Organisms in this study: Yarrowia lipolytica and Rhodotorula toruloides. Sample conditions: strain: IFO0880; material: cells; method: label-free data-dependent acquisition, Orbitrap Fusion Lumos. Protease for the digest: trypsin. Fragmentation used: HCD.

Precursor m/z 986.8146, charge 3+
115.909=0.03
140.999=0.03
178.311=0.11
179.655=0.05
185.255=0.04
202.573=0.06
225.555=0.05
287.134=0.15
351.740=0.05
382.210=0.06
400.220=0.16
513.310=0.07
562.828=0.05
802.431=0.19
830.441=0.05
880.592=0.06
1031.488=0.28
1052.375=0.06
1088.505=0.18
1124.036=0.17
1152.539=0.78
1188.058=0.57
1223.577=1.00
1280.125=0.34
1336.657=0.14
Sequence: SAQLLAAGANPSSFFGGGGGGQGPPSGWNRR
Probability: 0.90
Other candidates: none found
Mods: none | Formula: C128H192N42O40 | Monoisotopic mass: 2957.4281 Da | Bonds covered: 8 of 30 | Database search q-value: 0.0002 | Measured neutral mass: 2957.422 Da
Ion assignments: 1223.58 y26++ | 1152.54 y24++ | 1188.06 y25++ | 1280.13 y27++ | 1031.49 y21++ | 1088.51 y22++ | 1124.04 y23++ | 400.22 b4 | 287.13 b3 | 1336.66 y28++ | 513.31 b5 | 382.21 b4-H2O